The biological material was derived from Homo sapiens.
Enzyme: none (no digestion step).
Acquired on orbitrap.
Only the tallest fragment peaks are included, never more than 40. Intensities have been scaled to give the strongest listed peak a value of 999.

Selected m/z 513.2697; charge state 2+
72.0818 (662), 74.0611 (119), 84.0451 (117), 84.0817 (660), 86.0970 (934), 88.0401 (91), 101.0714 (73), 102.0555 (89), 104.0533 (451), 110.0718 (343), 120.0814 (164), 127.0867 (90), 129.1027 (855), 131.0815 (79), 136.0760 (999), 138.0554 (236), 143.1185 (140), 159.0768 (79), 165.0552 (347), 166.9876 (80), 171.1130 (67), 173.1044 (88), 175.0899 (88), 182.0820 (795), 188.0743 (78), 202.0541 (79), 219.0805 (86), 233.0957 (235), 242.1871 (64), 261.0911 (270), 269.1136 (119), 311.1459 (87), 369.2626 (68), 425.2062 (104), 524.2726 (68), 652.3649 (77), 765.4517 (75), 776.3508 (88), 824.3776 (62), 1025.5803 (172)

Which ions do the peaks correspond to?
y1	182.0820
y3	425.2062
y4	524.2726
y5	652.3649
y6	765.4517
b2	261.0911
a2	233.0957
int. IK	242.1871
immonium V	72.0818
immonium E-H2O	84.0451
immonium K-NH3	84.0817
immonium L/I	86.0970
immonium D	88.0401
immonium E	102.0555
immonium M	104.0533
immonium Y	136.0760

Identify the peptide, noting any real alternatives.
MEIKVKDY
Conf.: 99%

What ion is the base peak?
The m/z 136.0760 peak is immonium Y, meaning the immonium ion of tyrosine.